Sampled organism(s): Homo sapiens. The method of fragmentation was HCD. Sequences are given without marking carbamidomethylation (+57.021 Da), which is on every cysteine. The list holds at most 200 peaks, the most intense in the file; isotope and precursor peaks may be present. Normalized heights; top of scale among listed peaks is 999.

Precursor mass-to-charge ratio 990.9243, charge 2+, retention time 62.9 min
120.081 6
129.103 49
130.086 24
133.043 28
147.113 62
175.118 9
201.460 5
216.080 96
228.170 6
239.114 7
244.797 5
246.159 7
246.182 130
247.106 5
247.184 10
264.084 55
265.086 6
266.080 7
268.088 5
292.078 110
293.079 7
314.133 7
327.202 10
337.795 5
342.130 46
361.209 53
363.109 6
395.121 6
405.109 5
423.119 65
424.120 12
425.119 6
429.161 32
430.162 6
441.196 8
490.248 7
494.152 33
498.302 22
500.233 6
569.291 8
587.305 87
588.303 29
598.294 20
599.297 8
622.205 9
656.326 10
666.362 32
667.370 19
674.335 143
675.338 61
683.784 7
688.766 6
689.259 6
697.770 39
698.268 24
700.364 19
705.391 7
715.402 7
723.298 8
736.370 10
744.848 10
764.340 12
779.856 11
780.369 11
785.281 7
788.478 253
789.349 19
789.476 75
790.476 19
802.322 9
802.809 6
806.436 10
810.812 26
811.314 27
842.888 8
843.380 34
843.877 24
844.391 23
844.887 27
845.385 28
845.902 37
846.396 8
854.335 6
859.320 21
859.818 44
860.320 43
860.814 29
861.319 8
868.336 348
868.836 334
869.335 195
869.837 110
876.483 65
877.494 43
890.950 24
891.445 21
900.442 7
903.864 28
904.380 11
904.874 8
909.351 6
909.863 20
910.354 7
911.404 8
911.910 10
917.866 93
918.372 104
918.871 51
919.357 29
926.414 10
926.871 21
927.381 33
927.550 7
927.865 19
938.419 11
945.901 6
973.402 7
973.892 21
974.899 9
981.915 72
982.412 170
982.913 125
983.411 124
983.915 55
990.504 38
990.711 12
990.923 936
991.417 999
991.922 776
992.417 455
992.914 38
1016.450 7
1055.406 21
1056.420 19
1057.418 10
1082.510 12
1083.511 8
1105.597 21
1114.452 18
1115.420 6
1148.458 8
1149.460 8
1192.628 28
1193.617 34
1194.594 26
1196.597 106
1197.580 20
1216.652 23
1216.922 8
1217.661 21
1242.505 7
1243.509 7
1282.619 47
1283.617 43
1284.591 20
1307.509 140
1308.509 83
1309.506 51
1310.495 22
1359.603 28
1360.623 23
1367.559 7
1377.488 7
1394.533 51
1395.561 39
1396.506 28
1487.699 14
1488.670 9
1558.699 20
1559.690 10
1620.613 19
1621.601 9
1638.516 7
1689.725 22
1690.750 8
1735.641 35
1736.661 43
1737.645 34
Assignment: CMMAQYNRHDSPEDVK 0.99
Mods: only the fixed ones
Mass error: +2.6 ppm
Intensity explained: 76%
Species: Homo sapiens
Observed mass: 1979.834 Da
Order not fixed by the main ion series: C1-M2
Identified fragments:
y1 +K: 147.113
y2 +V: 246.182
y3 +D: 361.209
y4 +E: 490.248
y5 +P: 587.305
y6 +S: 674.335
y7 +D: 789.349
y8 +H: 926.414
y9 +R: 1082.510
y11 +YN: 1359.603
y12 +Q: 1487.699
y13 +A: 1558.699
y13++: 779.856
y14 +M: 1689.725
b2 +CM: 292.078
b3 +M: 423.119
b4 +A: 494.152
b5 +Q: 622.205
b6 +Y: 785.281
b8 +NR: 1055.406
b10 +HD: 1307.509
b11 +S: 1394.533
b11++: 697.770
b13 +PE: 1620.613
b13++: 810.812
b14 +D: 1735.641
b14++: 868.336
b15++ +V: 917.866
y1-H2O: 129.103
y1-NH3: 130.086
y2-H2O: 228.170
y5-H2O: 569.291
y6-H2O: 656.326
b3-H2O: 405.109
b11-NH3: 1377.488
b11-H2O++: 688.766
b11-NH3++: 689.259
b13-NH3++: 802.322
b14-H2O++: 859.320
b14-NH3++: 859.818
b15-NH3++: 909.351
a1: 133.043
a2: 264.084
a3: 395.121
precursor-H2O++: 981.915
precursor-NH3++: 982.412
precursor++: 990.923
int SPE: 314.133
int PED: 342.130
int DSPE: 429.161
int PEDV: 441.196
y2 M+1: 247.184
a2 M+1: 265.086
b2 M+1: 293.079
b3 M+1: 424.120
int DSPE M+1: 430.162
y5 M+1: 588.303
y6 M+1: 675.338
b11++ M+1: 698.268
b13++ M+1: 811.314
b14-NH3++ M+1: 860.320
b14++ M+1: 868.836
b14++ M+2: 869.335
b14++ M+3: 869.837
b15++ M+1: 918.372
b15++ M+2: 918.871
precursor-NH3++ M+1: 982.913
precursor-NH3++ M+2: 983.411
precursor-NH3++ M+3: 983.915
precursor++ M+1: 991.417
precursor++ M+2: 991.922
precursor++ M+3: 992.417
y9 M+1: 1083.511
b10 M+1: 1308.509
b10 M+2: 1309.506
y13 M+1: 1559.690